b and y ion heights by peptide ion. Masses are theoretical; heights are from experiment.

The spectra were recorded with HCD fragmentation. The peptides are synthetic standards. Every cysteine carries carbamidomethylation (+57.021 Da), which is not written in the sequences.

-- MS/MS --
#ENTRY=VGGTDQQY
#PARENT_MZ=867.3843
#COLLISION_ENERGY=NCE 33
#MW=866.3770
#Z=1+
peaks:
[182.081, 4500] y(1)
[214.119, 2700] b(3)
[310.140, 6299] y(2)
[315.166, 4199] b(4)
[430.193, 10000] b(5)
[438.198, 1500] y(3)
[558.252, 7700] b(6)
[686.310, 5298] b(7)
[711.294, 1500] y(6)

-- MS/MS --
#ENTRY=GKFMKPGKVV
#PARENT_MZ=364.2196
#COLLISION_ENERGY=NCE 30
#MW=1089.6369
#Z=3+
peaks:
[118.086, 3201] y(1)
[173.128, 100] y(3)^2
[186.124, 10000] b(2)
[217.155, 1200] y(2)
[250.166, 5601] y(5)^2
[314.213, 600] y(6)^2
[333.192, 5200] b(3)
[345.194, 400] b(6)^2
[345.250, 900] y(3)
[379.733, 400] y(7)^2
[402.271, 2000] y(4)
[437.752, 600] b(8)^2
[453.267, 1600] y(8)^2
[464.233, 1899] b(4)
[487.286, 400] b(9)^2
[499.324, 8301] y(5)
[592.328, 400] b(5)
[627.419, 2600] y(6)
[689.380, 1400] b(6)
[758.459, 700] y(7)

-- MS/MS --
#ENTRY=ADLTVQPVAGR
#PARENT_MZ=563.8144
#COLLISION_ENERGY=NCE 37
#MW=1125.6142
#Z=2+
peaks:
[175.119, 800] y(1)
[187.071, 1000] b(2)
[232.140, 500] y(2)
[250.153, 200] y(5)^2
[300.155, 1100] b(3)
[303.178, 800] y(3)
[401.203, 1200] b(4)
[402.246, 400] y(4)
[499.299, 10000] y(5)
[627.357, 5200] y(6)
[726.426, 4500] y(7)
[827.473, 3401] y(8)
[940.557, 400] y(9)

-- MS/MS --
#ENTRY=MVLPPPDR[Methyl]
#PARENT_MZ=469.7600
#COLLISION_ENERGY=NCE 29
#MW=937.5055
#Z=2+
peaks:
[189.135, 2100] y(1)
[231.116, 6201] b(2)
[249.637, 2000] y(4)^2
[298.164, 7700] y(5)^2
[344.200, 600] b(3)
[354.706, 500] y(6)^2
[401.214, 1000] y(3)
[498.267, 3999] y(4)
[595.320, 10000] y(5)
[708.404, 2300] y(6)
[807.472, 400] y(7)

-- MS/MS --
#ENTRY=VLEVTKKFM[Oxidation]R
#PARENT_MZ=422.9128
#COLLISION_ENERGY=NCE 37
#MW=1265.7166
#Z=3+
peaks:
[175.119, 10000] y(1)
[213.160, 3660] b(2)
[299.163, 244] y(4)^2
[322.154, 975] y(2)
[342.202, 1708] b(3)
[363.210, 2683] y(5)^2
[413.734, 5122] y(6)^2
[463.268, 2683] y(7)^2
[469.223, 5610] y(3)
[473.292, 244] b(8)^2
[527.789, 2927] y(8)^2
[584.331, 1219] y(9)^2
[597.318, 9268] y(4)
[725.413, 4146] y(5)
[826.460, 5854] y(6)
[925.529, 1219] y(7)

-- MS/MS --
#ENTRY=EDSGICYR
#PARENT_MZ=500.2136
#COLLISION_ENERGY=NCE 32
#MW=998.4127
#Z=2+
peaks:
[175.119, 1100] y(1)
[245.077, 800] b(2)
[306.152, 300] y(4)^2
[338.182, 1899] y(2)
[378.179, 100] y(6)^2
[389.130, 100] b(4)
[498.213, 10000] y(3)
[611.297, 1700] y(4)
[668.318, 2700] y(5)
[755.350, 3301] y(6)
[870.377, 600] y(7)

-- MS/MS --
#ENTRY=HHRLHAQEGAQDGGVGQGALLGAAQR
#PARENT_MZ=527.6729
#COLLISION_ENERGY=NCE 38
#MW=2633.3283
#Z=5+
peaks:
[175.119, 2400] y(1)
[275.125, 900] b(2)
[294.160, 100] b(7)^3
[303.178, 500] y(2)
[308.182, 300] y(6)^2
[341.188, 400] b(5)^2
[356.181, 400] b(9)^3
[374.215, 1400] y(3)
[376.707, 500] b(6)^2
[431.226, 400] b(3)
[440.736, 1200] b(7)^2
[445.252, 1500] y(4)
[460.889, 300] b(12)^3
[479.896, 300] b(13)^3
[498.903, 200] b(14)^3
[502.273, 10000] y(5)
[505.257, 1000] b(8)^2
[533.768, 2600] b(9)^2
[544.310, 500] b(4)
[550.933, 100] b(16)^3
[569.287, 2600] b(10)^2
[599.339, 200] y(13)^2
[612.626, 600] b(18)^3
[615.357, 3501] y(6)
[633.316, 1100] b(11)^2
[681.369, 700] b(5)
[690.829, 1000] b(12)^2
[719.340, 900] b(13)^2
[728.441, 1400] y(7)
[735.377, 200] y(23)^3
[747.851, 3501] b(14)^2
[752.406, 500] b(6)
[797.385, 800] b(15)^2
[799.478, 300] y(8)
[813.421, 200] y(18)^2
[825.896, 500] b(16)^2
[856.500, 1100] y(9)
[880.465, 500] b(7)
[918.436, 400] b(18)^2
[953.954, 300] b(19)^2
[1009.507, 200] b(8)
[1041.580, 400] y(11)
[1137.566, 200] b(10)

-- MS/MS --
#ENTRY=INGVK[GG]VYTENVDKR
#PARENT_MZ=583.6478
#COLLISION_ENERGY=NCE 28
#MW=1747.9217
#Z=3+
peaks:
[152.111, 200] y(2)^2
[175.119, 800] y(1)
[228.134, 1899] b(2)
[285.156, 1400] b(3)
[303.214, 3899] y(2)
[316.180, 300] y(5)^2
[380.701, 400] y(6)^2
[384.224, 200] b(4)
[418.241, 900] y(3)
[431.225, 600] y(7)^2
[512.757, 1100] y(8)^2
[517.309, 600] y(4)
[562.291, 1200] y(9)^2
[626.362, 700] b(5)
[631.352, 2200] y(5)
[683.360, 5698] y(10)^2
[725.430, 400] b(6)
[732.894, 1100] y(11)^2
[760.395, 1801] y(6)
[761.405, 10000] y(12)^2
[818.426, 7598] y(13)^2
[861.442, 3101] y(7)
[888.494, 300] b(7)
[1024.506, 3201] y(8)
[1123.574, 1801] y(9)
[1365.712, 400] y(10)

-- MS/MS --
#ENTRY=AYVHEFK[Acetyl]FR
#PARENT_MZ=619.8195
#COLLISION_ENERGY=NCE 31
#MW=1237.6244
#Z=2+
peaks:
[175.119, 500] y(1)
[235.108, 3799] b(2)
[322.187, 500] y(2)
[334.176, 200] b(3)
[453.235, 10000] y(6)^2
[471.235, 900] b(4)
[492.293, 800] y(3)
[502.769, 2500] y(7)^2
[584.301, 1000] y(8)^2
[600.278, 700] b(5)
[639.361, 4099] y(4)
[747.346, 200] b(6)
[768.404, 7002] y(5)
[905.463, 6802] y(6)
[917.452, 200] b(7)
[1004.531, 1801] y(7)

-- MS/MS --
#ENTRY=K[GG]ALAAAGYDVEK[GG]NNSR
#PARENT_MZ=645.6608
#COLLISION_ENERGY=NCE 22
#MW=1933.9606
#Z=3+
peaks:
[175.119, 1300] y(1)
[314.182, 3701] b(2)
[376.194, 2000] y(3)
[427.266, 4900] b(3)
[431.212, 2200] y(6)^2
[480.746, 5298] y(7)^2
[488.248, 3201] b(9)^2
[490.237, 5601] y(4)
[498.303, 1400] b(4)
[538.260, 2200] y(8)^2
[569.341, 2500] b(5)
[602.304, 1200] b(11)^2
[648.302, 2600] y(10)^2
[683.821, 1600] y(11)^2
[697.399, 3000] b(7)
[719.339, 4099] y(12)^2
[723.373, 3601] b(12)^2
[732.375, 3999] y(5)
[754.858, 5298] y(13)^2
[811.400, 10000] y(14)^2
[837.416, 1700] b(14)^2
[860.462, 2200] b(8)
[861.417, 8599] y(6)
[960.486, 2000] y(7)
[975.489, 5801] b(9)
[1074.558, 2200] b(10)
[1075.513, 3301] y(8)
[1203.600, 1500] b(11)

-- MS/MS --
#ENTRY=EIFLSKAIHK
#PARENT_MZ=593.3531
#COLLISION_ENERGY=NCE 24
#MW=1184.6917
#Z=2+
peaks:
[147.113, 3701] y(1)
[243.134, 3701] b(2)
[284.172, 1500] y(2)
[390.202, 3000] b(3)
[468.293, 1000] y(4)
[472.290, 10000] y(8)^2
[520.300, 2100] b(9)^2
[528.832, 1801] y(9)^2
[590.318, 700] b(5)
[596.388, 1100] y(5)
[683.420, 5898] y(6)
[796.504, 4600] y(7)
[902.535, 1500] b(8)
[943.572, 7402] y(8)
[1039.594, 3201] b(9)

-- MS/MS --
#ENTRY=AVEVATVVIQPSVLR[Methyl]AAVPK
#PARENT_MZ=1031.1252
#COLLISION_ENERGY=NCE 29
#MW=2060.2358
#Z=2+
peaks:
[171.113, 600] b(2)
[244.166, 5698] y(2)
[300.155, 2500] b(3)
[399.224, 2000] b(4)
[470.261, 1400] b(5)
[571.309, 2400] b(6)
[670.377, 1200] b(7)
[769.445, 2800] b(8)
[796.498, 800] y(15)^2
[1051.662, 10000] y(10)
[1179.721, 5498] y(11)
[1292.805, 6699] y(12)
[1391.873, 7402] y(13)
[1490.942, 900] y(14)
[1591.989, 1200] y(15)
[1663.026, 900] y(16)
[1818.085, 1300] b(18)

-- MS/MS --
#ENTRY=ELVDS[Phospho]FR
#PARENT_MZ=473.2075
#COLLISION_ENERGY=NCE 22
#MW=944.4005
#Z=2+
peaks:
[175.119, 1600] y(1)
[243.134, 3101] b(2)
[302.610, 200] y(4)^2
[322.187, 1600] y(2)
[342.202, 500] b(3)
[352.144, 8999] y(5)^2
[408.686, 500] y(6)^2
[489.186, 2900] y(3)
[604.213, 10000] y(4)
[703.281, 7500] y(5)
[816.365, 300] y(6)